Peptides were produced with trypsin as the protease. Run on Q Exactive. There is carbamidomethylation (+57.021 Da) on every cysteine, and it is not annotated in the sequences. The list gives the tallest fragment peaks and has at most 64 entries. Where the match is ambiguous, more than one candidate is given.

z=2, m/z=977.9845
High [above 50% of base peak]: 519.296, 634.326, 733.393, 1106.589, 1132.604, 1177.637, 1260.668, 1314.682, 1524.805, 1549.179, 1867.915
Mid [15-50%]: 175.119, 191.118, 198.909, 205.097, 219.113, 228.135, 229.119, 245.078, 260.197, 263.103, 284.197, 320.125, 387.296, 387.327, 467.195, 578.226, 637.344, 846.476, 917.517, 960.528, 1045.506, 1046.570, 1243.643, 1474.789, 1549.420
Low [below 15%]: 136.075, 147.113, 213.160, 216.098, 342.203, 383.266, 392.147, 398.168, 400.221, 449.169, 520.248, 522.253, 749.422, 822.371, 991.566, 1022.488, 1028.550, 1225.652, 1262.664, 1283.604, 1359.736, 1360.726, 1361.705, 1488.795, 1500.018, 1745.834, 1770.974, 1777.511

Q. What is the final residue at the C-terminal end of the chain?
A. Lysine, i.e. K.

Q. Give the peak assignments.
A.
mz,ion
147.11,y1+
260.20,y2+
519.30,y4+
634.33,y5+
733.39,y6+
846.48,y7+
917.52,y8+
1132.60,y10+
1260.67,y11+
1359.74,y12+
1488.80,y13+
205.10,b2+
467.20,b4+
1028.55,y9-NH3+
1243.64,y11-NH3+
578.23,b5-H2O+
284.20,internal AIV
320.13,internal GFD
392.15,internal FDE
400.22,internal SQAI
449.17,internal GFDE

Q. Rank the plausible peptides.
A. {"FGFDEVQSQAIVDMQLK": 0.99}

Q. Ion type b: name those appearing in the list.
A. b2 and b4.

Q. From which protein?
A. DNA gyrase subunit A (gyrA, A0A0B7GWI4, Treponema phagedenis), residues 418 to 434.

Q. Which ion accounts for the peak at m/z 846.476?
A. m/z 846.476 represents y7+, namely the last 7 residues (IVDMQLK), charge 1+.